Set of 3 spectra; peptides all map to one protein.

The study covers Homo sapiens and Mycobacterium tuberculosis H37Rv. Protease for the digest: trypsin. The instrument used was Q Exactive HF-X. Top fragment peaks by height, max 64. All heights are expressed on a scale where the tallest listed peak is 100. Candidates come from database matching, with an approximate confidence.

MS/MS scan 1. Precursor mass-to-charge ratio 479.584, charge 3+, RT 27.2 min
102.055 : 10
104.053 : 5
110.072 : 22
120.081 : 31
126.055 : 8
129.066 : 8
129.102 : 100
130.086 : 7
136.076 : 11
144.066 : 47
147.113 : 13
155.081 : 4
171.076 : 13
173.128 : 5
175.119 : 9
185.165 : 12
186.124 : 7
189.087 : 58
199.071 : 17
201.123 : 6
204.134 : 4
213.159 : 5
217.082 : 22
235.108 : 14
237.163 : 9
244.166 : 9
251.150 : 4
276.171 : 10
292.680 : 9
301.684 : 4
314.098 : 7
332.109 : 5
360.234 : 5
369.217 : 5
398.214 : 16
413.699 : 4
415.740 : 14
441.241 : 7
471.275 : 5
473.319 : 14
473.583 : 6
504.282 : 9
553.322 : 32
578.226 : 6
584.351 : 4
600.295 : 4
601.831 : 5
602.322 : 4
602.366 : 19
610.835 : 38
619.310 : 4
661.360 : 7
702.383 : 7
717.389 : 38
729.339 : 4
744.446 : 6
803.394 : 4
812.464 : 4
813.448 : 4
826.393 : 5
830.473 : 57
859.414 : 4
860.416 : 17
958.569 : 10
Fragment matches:
Imm-E: 102.055
Imm-F: 120.081
y1-H2O: 129.102
y1-NH3: 130.086
y1: 147.113
y2-H2O: 186.124
a2: 189.087
b2-H2O: 199.071
y2: 204.134
b2: 217.082
y4++: 237.163
int. FK: 276.171
y5-H2O++: 292.680
y5++: 301.684
b3-H2O: 314.098
b3: 332.109
y3: 360.234
y9+++: 369.217
y7++: 415.740
y11+++: 441.241
y8-NH3++: 471.275
y4: 473.319
prec-H2O+++: 473.583
int. DFKL: 504.282
y9++: 553.322
y5-H2O: 584.351
y10-H2O++: 601.831
y10-NH3++: 602.322
y5: 602.366
y10++: 610.835
y11++: 661.360
y6: 717.389
y7-H2O: 812.464
y7-NH3: 813.448
y7: 830.473
y8: 958.569
Potential peptides:
1. DTDFKLN[Deamidated]ELRGK: 0.99

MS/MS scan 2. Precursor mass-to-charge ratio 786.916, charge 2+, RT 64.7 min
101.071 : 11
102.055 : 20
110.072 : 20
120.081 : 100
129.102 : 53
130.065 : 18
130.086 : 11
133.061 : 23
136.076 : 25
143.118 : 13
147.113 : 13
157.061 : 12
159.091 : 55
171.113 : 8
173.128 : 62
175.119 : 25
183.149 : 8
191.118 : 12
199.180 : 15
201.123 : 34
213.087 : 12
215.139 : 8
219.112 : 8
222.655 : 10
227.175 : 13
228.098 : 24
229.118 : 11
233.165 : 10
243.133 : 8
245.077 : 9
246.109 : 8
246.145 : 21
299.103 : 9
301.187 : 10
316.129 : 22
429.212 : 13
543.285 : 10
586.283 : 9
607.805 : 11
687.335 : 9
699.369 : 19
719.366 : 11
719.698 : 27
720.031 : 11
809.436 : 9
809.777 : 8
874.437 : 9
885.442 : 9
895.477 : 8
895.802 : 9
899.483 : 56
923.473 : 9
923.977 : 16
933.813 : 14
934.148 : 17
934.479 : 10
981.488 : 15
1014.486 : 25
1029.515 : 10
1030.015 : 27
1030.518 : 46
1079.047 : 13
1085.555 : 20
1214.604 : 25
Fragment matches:
Imm-E: 102.055
y1: 133.061
Imm-W: 159.091
a2: 173.128
b2: 201.123
y2-NH3: 229.118
y2: 246.145
int. IWE: 429.212
b10++: 543.285
b11++: 607.805
b7: 687.335
b9: 899.483
b10: 1085.555
b11: 1214.604
Potential peptides:
1. TVGGKEDVIWELLN: 0.99

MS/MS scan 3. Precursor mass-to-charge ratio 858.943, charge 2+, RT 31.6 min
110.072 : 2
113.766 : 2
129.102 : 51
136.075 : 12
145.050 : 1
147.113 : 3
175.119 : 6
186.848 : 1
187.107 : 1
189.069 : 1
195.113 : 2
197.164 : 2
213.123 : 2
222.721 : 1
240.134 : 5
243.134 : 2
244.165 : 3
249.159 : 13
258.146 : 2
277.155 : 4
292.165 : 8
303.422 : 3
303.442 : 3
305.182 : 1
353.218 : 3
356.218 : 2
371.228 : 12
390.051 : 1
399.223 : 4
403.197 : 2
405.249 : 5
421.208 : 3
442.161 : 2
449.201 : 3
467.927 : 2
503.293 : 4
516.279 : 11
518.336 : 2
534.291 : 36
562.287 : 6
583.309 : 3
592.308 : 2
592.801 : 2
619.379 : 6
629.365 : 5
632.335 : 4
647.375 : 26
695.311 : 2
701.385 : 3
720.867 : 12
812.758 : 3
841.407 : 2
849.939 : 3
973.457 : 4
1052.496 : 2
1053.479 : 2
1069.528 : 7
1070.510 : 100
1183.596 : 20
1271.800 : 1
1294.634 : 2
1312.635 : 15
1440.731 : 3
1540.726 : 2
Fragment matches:
Imm-Y: 136.075
y1: 175.119
int. KE-H2O: 240.134
int. EL: 243.134
a2: 249.159
int. KE: 258.146
b2: 277.155
int. YK: 292.165
int. KEL-H2O: 353.218
int. KEL: 371.228
b3: 405.249
y7-NH3++: 421.208
y4: 503.293
b4-H2O: 516.279
b4: 534.291
a5: 619.379
b5-H2O: 629.365
y5: 632.335
b5: 647.375
y12++: 720.867
y7-NH3: 841.407
prec-H2O++: 849.939
y8: 973.457
y9-H2O: 1052.496
y9-NH3: 1053.479
y9: 1070.510
y10: 1183.596
y11-H2O: 1294.634
y11: 1312.635
y12: 1440.731
Potential peptides:
1. LYKELPDPQ[Deamidated]ESIQR: 0.95

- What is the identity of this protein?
  Serotransferrin (TF, Q29443, Bos taurus).

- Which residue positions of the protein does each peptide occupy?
  DTDFKLNELRGK (122-133), LYKELPDPQESIQR (153-166), TVGGKEDVIWELLN (278-291).

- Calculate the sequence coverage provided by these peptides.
  Coverage by residue: 40 of 704 (6%).